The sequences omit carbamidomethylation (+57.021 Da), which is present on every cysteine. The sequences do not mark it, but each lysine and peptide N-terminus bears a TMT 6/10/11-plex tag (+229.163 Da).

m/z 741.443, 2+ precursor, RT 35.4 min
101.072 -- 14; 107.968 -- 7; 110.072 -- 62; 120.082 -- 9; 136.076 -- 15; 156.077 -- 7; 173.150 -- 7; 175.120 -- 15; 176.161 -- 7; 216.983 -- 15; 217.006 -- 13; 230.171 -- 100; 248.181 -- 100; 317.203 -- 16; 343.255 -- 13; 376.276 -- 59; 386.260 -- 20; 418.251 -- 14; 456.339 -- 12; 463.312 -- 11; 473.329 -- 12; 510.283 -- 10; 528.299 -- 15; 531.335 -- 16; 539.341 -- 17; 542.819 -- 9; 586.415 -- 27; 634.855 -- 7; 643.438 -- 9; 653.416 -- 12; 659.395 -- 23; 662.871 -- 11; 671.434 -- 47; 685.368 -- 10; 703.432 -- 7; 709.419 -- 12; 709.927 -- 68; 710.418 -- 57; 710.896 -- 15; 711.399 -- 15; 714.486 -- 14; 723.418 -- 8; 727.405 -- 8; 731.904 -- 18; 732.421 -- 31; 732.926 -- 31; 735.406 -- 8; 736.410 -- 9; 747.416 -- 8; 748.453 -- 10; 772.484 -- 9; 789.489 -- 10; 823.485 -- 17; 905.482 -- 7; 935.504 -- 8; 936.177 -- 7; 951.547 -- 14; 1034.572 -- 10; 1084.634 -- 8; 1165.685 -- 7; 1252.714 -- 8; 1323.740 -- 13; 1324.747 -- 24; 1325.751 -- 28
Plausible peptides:
- STIQLGNYK: 0.99
Modified residues: only the fixed ones; Formula: C61[13C]8H114N14[15N]2O19; Backbone bonds with an ion: 7 of 8; Taxon: Rattus norvegicus; Precursor neutral mass: 1480.871 Da; Residues whose order the peaks leave open: G6-N7
Matched peaks:
101.072 -- 14 imm(Q); 107.968 -- 7 unknown; 110.072 -- 62 unknown; 120.082 -- 9 unknown; 136.076 -- 15 imm(Y); 156.077 -- 7 unknown; 173.150 -- 7 unknown; 175.120 -- 15 unknown; 176.161 -- 7 unknown; 216.983 -- 15 unknown; 217.006 -- 13 unknown; 230.171 -- 100 whole tag; 248.181 -- 100 unknown; 317.203 -- 16 b1+; 343.255 -- 13 unknown; 376.276 -- 59 y1+; 386.260 -- 20 unknown; 418.251 -- 14 b2+; 456.339 -- 12 unknown; 463.312 -- 11 unknown; 473.329 -- 12 unknown; 510.283 -- 10 unknown; 528.299 -- 15 unknown; 531.335 -- 16 b3+; 539.341 -- 17 y2+; 542.819 -- 9 unknown; 586.415 -- 27 unknown; 634.855 -- 7 unknown; 643.438 -- 9 unknown; 653.416 -- 12 unknown; 659.395 -- 23 b4+; 662.871 -- 11 unknown; 671.434 -- 47 unknown; 685.368 -- 10 unknown; 703.432 -- 7 unknown; 709.419 -- 12 unknown; 709.927 -- 68 unknown; 710.418 -- 57 unknown; 710.896 -- 15 unknown; 711.399 -- 15 unknown; 714.486 -- 14 unknown; 723.418 -- 8 unknown; 727.405 -- 8 unknown; 731.904 -- 18 unknown; 732.421 -- 31 unknown; 732.926 -- 31 p-NH3++; 735.406 -- 8 unknown; 736.410 -- 9 unknown; 747.416 -- 8 unknown; 748.453 -- 10 unknown; 772.484 -- 9 b5+; 789.489 -- 10 unknown; 823.485 -- 17 y5+; 905.482 -- 7 unknown; 935.504 -- 8 unknown; 936.177 -- 7 unknown; 951.547 -- 14 y6+; 1034.572 -- 10 unknown; 1084.634 -- 8 unknown; 1165.685 -- 7 y8+; 1252.714 -- 8 unknown; 1323.740 -- 13 unknown; 1324.747 -- 24 unknown; 1325.751 -- 28 unknown

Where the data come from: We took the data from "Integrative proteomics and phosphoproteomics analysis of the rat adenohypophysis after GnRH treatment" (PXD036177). This sample is of Rattus norvegicus origin. Conditions of this sample: material: adenohypophysis; multiplexed conditions: negative control and GnRH (gonadorelin) treated. Digestion was done with trypsin. MS/MS on Q Exactive HF, fragmentation by HCD.